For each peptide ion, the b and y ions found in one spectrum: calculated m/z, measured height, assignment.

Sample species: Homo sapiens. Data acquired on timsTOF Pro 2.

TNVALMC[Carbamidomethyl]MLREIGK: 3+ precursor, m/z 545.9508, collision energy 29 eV
1321.679 = 12 <y11>
1250.642 = 24 <y10>
1137.558 = 26 <y9>
1006.517 = 53 <y8>
921.399 = 52 <b8>
846.487 = 44 <y7>
767.899 = 47 <y13^2+>
745.370 = 39 <b13^2+>
715.446 = 25 <y6>
710.877 = 42 <y12^2+>
661.343 = 100 <y11^2+>
660.317 = 25 <b11^2+>
625.825 = 62 <y10^2+>
602.362 = 18 <y5>
569.282 = 42 <y9^2+>
503.762 = 58 <y8^2+>
446.261 = 36 <y4>
386.203 = 15 <b4>
317.218 = 31 <y3>
315.166 = 25 <b3>
216.098 = 24 <b2>
204.134 = 36 <y2>

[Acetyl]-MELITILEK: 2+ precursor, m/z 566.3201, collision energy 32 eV
958.582 = 35 <y8>
829.539 = 25 <y7>
716.455 = 55 <y6>
603.371 = 56 <y5>
502.324 = 72 <y4>
416.185 = 100 <b3>
389.239 = 66 <y3>
303.101 = 31 <b2>
276.155 = 69 <y2>

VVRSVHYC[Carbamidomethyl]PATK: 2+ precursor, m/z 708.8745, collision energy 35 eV
1169.588 = 33 <b10>
1001.499 = 41 <b8>
876.403 = 47 <y7>
841.468 = 57 <b7>
739.344 = 49 <y6>
678.405 = 22 <b6>
576.281 = 66 <y5>
541.346 = 33 <b5>
416.250 = 100 <y4>
355.245 = 43 <b3>
248.160 = 42 <y2>

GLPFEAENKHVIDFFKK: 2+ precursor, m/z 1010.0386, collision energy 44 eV
1450.733 = 9 <b13>
1404.763 = 56 <y11>
1222.621 = 100 <b11>
1123.553 = 91 <b10>
1033.583 = 58 <y8>
744.356 = 58 <b7>
684.372 = 23 <y5>
275.208 = 53 <y2>

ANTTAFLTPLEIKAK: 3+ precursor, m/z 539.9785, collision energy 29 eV
1230.746 = 16 <y11>
1159.708 = 35 <y10>
1012.640 = 36 <y9>
899.556 = 69 <y8>
798.508 = 100 <y7>
773.946 = 11 <y14^2+>
701.456 = 45 <y6>
666.400 = 64 <y12^2+>
615.876 = 67 <y11^2+>
606.288 = 39 <b6>
588.372 = 54 <y5>
580.358 = 46 <y10^2+>
459.329 = 66 <y4>
459.220 = 28 <b5>
450.282 = 67 <y8^2+>
399.758 = 77 <y7^2+>
346.245 = 35 <y3>